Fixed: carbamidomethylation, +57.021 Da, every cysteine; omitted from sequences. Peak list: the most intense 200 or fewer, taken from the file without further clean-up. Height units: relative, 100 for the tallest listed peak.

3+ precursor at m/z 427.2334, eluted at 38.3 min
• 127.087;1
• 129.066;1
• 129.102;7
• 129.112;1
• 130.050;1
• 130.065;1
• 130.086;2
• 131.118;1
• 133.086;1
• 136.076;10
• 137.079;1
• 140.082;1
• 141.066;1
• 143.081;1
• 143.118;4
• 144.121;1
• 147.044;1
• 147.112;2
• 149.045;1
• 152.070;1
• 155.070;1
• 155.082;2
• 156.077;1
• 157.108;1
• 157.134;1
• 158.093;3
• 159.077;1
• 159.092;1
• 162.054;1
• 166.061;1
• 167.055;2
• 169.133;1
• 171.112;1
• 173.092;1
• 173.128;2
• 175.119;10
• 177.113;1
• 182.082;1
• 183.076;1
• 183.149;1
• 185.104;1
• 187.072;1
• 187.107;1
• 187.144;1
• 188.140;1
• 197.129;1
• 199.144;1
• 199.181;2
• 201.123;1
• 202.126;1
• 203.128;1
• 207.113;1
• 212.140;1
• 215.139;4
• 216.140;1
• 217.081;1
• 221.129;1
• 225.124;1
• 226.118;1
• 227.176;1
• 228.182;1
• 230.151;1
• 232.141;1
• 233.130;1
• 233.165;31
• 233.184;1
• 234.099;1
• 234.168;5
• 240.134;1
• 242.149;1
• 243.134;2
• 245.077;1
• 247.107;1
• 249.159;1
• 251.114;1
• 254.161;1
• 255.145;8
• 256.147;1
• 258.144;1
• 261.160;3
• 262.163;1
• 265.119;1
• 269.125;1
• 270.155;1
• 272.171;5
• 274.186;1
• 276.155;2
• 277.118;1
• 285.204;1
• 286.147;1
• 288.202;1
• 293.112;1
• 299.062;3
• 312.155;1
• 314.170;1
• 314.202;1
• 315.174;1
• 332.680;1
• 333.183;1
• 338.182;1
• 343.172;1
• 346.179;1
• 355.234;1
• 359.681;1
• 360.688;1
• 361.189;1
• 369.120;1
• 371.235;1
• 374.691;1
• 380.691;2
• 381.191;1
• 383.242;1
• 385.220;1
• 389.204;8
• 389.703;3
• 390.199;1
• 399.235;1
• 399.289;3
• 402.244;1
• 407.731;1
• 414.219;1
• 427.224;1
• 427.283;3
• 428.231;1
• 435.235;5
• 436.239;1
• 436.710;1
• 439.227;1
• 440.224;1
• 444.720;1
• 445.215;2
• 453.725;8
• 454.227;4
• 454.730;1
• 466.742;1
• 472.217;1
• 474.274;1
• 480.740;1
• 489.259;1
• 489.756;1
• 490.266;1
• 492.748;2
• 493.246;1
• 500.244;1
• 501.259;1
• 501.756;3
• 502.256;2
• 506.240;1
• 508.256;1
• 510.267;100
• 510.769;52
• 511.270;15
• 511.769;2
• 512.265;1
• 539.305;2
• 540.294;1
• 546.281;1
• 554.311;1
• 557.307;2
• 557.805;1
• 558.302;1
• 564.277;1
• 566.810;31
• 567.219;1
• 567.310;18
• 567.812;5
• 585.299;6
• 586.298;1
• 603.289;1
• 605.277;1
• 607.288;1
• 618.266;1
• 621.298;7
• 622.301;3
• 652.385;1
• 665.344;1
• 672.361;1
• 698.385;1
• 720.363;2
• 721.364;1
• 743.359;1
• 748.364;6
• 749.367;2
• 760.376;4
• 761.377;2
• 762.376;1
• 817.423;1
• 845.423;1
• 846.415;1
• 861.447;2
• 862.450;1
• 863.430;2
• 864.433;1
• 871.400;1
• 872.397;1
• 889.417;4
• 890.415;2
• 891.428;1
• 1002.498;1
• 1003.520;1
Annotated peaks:
ion	m/z
immonium R	129.112
immonium Y	136.076
immonium Y isotope	137.079
y1-H2O	157.108
y1-NH3	158.093
internal GE-CO	159.077
y1	175.119
internal GE	187.072
internal IL-CO	199.181
internal LE-CO	215.139
internal LE-H2O	225.124
internal IL	227.176
a2	233.165
a2 isotope	234.168
internal LE	243.134
y2-H2O	254.161
y2-NH3	255.145
y2-NH3 isotope	256.147
b2	261.160
b2 isotope	262.163
internal EY-CO	265.119
y2	272.171
internal EY	293.112
internal ERG	343.172
y6-NH3²⁺	380.691
y6-NH3²⁺ isotope	381.191
y6²⁺	389.204
y6²⁺ isotope	389.703
internal LER	399.235
y3	435.235
y3 isotope	436.239
y7-H2O²⁺	444.720
y7-NH3²⁺	445.215
y7²⁺	453.725
y7²⁺ isotope	454.227
y7²⁺ 2nd isotope	454.730
internal ERGE	472.217
y8-H2O²⁺	501.259
y8-NH3²⁺	501.756
y8-NH3²⁺ isotope	502.256
y8²⁺	510.267
y8²⁺ isotope	510.769
y8²⁺ 2nd isotope	511.270
y8²⁺ 3rd isotope	511.769
y4	564.277
y9²⁺	566.810
y9²⁺ isotope	567.310
y9²⁺ 2nd isotope	567.812
y5-H2O	603.289
y5	621.298
y5 isotope	622.301
y6-NH3	760.376
y6-NH3 isotope	761.377
y6-NH3 2nd isotope	762.376
y7-NH3	889.417
y7-NH3 isotope	890.415
y8-NH3	1002.498
Potential peptides:
1. FILERGEYPR [99%]
Calculated mass: 1278.6721 Da
Share of listed intensity explained: 75%
Bond coverage: 9 of 9
Source protein: Beta-crystallin A3 (CRYBA1, P05813)
Protein positions: 86-95
Taxon: Homo sapiens
Measured neutral mass: 1278.678 Da

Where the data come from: Sample source (organism): Homo sapiens. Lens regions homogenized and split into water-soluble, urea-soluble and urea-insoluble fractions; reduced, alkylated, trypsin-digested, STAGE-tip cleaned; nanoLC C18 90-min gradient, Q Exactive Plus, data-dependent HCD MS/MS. Sample conditions: material: lens fiber cells; extract: urea-insoluble fraction; lens region: outer nucleus. The protease used was trypsin. Acquired with HCD fragmentation.